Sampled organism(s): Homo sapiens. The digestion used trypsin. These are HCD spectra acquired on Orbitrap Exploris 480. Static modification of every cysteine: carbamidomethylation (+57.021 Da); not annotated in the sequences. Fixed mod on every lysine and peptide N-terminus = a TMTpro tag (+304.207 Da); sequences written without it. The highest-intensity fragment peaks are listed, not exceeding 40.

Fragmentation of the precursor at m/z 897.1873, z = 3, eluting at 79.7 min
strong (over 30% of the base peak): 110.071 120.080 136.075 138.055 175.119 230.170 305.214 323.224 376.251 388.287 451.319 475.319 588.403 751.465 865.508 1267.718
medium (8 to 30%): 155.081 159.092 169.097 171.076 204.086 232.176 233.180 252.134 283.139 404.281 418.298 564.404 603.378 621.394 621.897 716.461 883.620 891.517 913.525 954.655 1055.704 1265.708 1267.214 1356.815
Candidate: AVIYNPATQADWTAKK
Estimated probability: 0.99
Elemental formula: C105[13C]21H200N24[15N]6O33
Monoisotopic mass: 2688.5421 Da
Precursor error: -0.7 ppm
Protein match: Myosin-10 (MYH10, P35580)
Species: Homo sapiens
Order taken from the database: P6-A10
Assignments: 865.508 -> b5 | 451.319 -> y1 | 376.251 -> b1 | 475.319 -> b2 | 588.403 -> b3 | 305.214 -> whole tag | 136.075 -> imm Y | 751.465 -> b4 | 621.897 -> y5^2+i | 621.394 -> y5^2 | 954.655 -> y3 | 159.092 -> imm W | 1055.704 -> y4 | 883.620 -> y2 | 283.139 -> int. NPA | 169.097 -> int. PA | 1356.815 -> y6 | 891.517 -> parent-NH3^3